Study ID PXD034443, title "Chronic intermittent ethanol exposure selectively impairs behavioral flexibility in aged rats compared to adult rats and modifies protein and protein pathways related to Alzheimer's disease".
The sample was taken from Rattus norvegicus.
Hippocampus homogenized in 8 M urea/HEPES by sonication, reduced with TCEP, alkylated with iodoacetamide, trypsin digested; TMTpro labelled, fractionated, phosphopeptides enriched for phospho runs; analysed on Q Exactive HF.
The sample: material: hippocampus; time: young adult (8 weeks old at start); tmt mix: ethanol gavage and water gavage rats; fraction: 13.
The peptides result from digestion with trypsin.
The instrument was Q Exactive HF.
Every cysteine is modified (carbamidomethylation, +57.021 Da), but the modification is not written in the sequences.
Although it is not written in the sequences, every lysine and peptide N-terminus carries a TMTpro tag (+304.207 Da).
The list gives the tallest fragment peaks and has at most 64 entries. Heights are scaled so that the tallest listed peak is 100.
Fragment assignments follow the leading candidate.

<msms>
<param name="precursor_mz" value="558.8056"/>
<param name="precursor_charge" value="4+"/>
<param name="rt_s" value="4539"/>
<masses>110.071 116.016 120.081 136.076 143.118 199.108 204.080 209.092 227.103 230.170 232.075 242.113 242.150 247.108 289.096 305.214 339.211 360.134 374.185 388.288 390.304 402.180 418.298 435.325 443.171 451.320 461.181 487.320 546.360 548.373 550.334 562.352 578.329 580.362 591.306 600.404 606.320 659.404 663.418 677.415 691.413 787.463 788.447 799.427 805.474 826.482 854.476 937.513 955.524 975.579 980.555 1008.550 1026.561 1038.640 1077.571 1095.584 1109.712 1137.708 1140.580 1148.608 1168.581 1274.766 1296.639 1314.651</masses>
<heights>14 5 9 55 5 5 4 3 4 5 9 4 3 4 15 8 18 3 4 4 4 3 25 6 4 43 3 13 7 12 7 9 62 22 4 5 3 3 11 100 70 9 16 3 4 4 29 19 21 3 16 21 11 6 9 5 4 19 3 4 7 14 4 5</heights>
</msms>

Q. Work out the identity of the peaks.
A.
ion	m/z
y3	677.415
b3	691.413
b2	578.329
imm Y	136.076
y1	451.320
b4	854.476
b1	418.298
y2	580.362
b6-18	1008.550
b5	955.524
b5-18	937.513
y3^2	339.211
y4-17	788.447
CAG internal	289.096
a3	663.418
b6	1026.561
y4-18	787.463
y2-18	562.352
AC internal	232.075
whole tag	305.214
b7-18	1168.581
a2	550.334
PE-28 internal	199.108
b9	1314.651
a4	826.482
y4	805.474
b9-18	1296.639
AC-28 internal	204.080
a1	390.304
PE internal	227.103
PE-18 internal	209.092
ACAG internal	360.134
CAGI internal	402.180
y3-18	659.404
y6	975.579
IQ internal	242.150

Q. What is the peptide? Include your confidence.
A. LCLYTACAGIQPEK, very high

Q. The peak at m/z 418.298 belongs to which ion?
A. The ion b1 gives the peak at m/z 418.298; it corresponds to the first residue (L), charge 1+.

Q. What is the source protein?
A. Malic enzyme (Me2, A0A0G2K502), residues 198 to 211.

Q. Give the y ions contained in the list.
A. y1, y2, y3, y4 and y6.

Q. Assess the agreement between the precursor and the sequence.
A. The calculated value is m/z 558.8058, and the resulting error is -0.3 ppm.